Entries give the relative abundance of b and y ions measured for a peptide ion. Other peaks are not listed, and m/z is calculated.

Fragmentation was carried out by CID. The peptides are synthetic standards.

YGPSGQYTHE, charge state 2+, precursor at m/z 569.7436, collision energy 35
221.092	2 "b2"
285.119	3 "y2"
386.167	4 "y3"
405.177	2 "b4"
459.701	100 "y8²⁺"
462.198	2 "b5"
488.212	14 "y9²⁺"
496.217	2 "b9²⁺"
549.230	8 "y4"
590.257	2 "b6"
677.289	2 "y5"
734.310	11 "y6"
821.342	4 "y7"
918.395	6 "y8"
975.417	3 "y9"

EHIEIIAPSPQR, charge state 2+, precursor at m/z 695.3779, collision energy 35
267.109	8 "b2"
380.193	15 "b3"
400.230	6 "y3"
487.262	2 "y4"
509.235	10 "b4"
584.315	100 "y5"
622.320	32 "b5"
630.857	8 "y11²⁺"
655.352	79 "y6"
735.404	41 "b6"
768.436	57 "y7"
806.441	52 "b7"
881.520	18 "y8"
903.493	1 "b8"
990.525	3 "b9"
1010.563	30 "y9"
1123.647	24 "y10"
1215.637	2 "b11"

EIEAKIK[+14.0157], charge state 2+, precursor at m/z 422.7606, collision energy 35
161.128	9 "y1"
237.176	6 "y4²⁺"
243.134	15 "b2"
274.213	25 "y2"
286.158	3 "b5²⁺"
301.697	13 "y5²⁺"
342.700	100 "b6²⁺"
358.239	40 "y6²⁺"
372.177	5 "b3"
402.307	19 "y3"
443.214	3 "b4"
473.345	56 "y4"
571.309	3 "b5"
602.387	92 "y5"
684.393	8 "b6"